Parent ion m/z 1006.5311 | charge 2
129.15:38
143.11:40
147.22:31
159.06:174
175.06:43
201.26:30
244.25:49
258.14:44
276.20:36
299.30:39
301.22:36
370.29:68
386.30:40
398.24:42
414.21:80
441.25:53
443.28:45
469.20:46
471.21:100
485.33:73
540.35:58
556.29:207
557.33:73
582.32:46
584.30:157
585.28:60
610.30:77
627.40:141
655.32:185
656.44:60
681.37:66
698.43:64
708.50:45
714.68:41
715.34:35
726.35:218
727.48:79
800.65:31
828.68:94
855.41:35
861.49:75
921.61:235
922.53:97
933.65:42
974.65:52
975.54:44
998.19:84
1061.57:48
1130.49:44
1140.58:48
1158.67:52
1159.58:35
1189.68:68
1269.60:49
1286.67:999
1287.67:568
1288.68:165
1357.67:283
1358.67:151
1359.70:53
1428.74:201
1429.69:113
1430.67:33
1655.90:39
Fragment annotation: 147.22 (y1 +K); 276.20 (y2 +E); 861.49 (y8); 974.65 (y9 +L); 1061.57 (y10 +S); 1189.68 (y12 +GA); 1286.67 (y13 +P); 1357.67 (y14 +A); 1428.74 (y15 +A); 1655.90 (y18 +GGL); 828.68 (y18++); 921.61 (y19++ +W); 414.21 (b4); 471.21 (b5 +G); 584.30 (b6 +L); 655.32 (b7 +A); 726.35 (b8 +A); 129.15 (y1-H2O); 258.14 (y2-H2O); 1269.60 (y13-NH3); 708.50 (b8-H2O); 143.11 (a2); 386.30 (a4); 443.28 (a5); 556.29 (a6); 627.40 (a7); 698.43 (a8); 159.06 (Imm-W); 585.28 (b6 isotope); 656.44 (b7 isotope); 727.48 (b8 isotope); 1287.67 (y13 isotope); 1358.67 (y14 isotope); 1429.69 (y15 isotope)
Possible peptides:
1. AVWGGLAAPGASLGSGRVEEK (high, 99%)
Modifications: none; Theoretical neutral mass: 2011.0487 Da; Mass error: -0.5 ppm; Backbone bonds with an ion: 13 of 20; Source protein: tRNA (guanosine(18)-2'-O)-methyltransferase TARBP1 (TARBP1, Q13395); Location: 209-229; Observed mass: 2011.048 Da

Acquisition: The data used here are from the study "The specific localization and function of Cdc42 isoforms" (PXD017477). Sample organism: Homo sapiens. Recorded for this sample: strain: HEK; material: cell lysate; extract: GFP-Trap immunoprecipitation, on-bead trypsin/LysC digest; time: 2 days after transfection. Proteins were proteolysed with trypsin. Run on Orbitrap Fusion, fragmented with HCD. The fragment scans are low resolution (about ±0.5 m/z).